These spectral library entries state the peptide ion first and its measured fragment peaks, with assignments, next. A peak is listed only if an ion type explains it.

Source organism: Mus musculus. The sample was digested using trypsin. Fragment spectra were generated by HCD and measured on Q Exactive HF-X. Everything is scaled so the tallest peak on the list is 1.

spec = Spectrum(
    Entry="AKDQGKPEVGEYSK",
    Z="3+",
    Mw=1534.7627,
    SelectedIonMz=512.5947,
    data={129.103: (1.00, "y1-H2O"), 136.076: (0.10, "imm. Y"), 147.113: (0.14, "y1"), 200.140: (0.09, "b2"), 234.145: (0.07, "y2"), 315.164: (0.03, "b3"), 397.209: (0.05, "y3"), 454.721: (0.08, "y8++"), 668.820: (0.10, "y12++"), 682.344: (0.07, "y6"), 811.379: (0.03, "y7"), 890.424: (0.01, "y8-H2O"), 908.435: (0.21, "y8"), 1093.547: (0.02, "y10")}
)
Confidence in the match: 0.99

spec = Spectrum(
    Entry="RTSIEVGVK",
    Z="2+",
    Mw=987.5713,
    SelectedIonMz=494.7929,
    data={72.082: (0.91, "imm. V"), 84.045: (0.20, "imm. E-H2O"), 84.081: (0.63, "imm. K-NH3"), 86.097: (0.57, "imm. L/I"), 129.102: (0.98, "y1-H2O"), 147.113: (1.00, "y1"), 246.183: (0.13, "y2"), 559.325: (0.08, "a5"), 587.316: (0.47, "b5"), 686.380: (0.09, "b6"), 743.408: (0.52, "b7"), 842.468: (0.25, "b8")}
)
Confidence in the match: 0.95